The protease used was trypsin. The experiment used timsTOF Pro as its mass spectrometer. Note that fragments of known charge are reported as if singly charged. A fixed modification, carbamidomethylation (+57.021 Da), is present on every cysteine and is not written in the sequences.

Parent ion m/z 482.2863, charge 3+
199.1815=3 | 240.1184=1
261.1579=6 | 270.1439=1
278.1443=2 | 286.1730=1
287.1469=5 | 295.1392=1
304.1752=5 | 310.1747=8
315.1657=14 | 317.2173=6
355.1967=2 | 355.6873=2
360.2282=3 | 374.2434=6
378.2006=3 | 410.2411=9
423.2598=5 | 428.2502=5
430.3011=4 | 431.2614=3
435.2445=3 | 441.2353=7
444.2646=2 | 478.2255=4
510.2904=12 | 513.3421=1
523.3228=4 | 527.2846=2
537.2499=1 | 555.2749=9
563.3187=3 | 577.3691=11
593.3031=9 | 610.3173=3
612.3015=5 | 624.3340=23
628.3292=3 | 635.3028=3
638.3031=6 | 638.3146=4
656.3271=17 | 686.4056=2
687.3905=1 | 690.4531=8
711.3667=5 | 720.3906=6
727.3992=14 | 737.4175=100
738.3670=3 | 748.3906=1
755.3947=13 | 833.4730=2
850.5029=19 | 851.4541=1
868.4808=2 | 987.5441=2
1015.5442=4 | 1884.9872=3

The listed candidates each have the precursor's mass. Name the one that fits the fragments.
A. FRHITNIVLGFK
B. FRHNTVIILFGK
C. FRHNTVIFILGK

C, FRHNTVIFILGK. Ion types: b and y; matched: 2 for A, 10 for B and 13 for C.

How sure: 99%
Annotated peaks:
m/z 656.3271: b5
m/z 315.1657: internal-NTV
m/z 727.3992: a6
m/z 755.3947: b6
m/z 577.3691: y5
m/z 555.2749: b4
m/z 690.4531: y6
m/z 441.2353: b3
m/z 317.2173: y3
m/z 374.2434: internal-IFI
m/z 428.2502: internal-NTVI
m/z 304.1752: b2
m/z 287.1469: b2-17
m/z 430.3011: y4
m/z 638.3146: b5-18
m/z 1015.5442: b8
m/z 738.3670: b6-17
m/z 360.2282: internal-VIF
m/z 628.3292: a5
m/z 378.2006: b6^2
m/z 431.2614: internal-FILG
m/z 868.4808: b7
m/z 527.2846: a4
m/z 278.1443: b4^2
m/z 987.5441: a8
m/z 851.4541: b7-17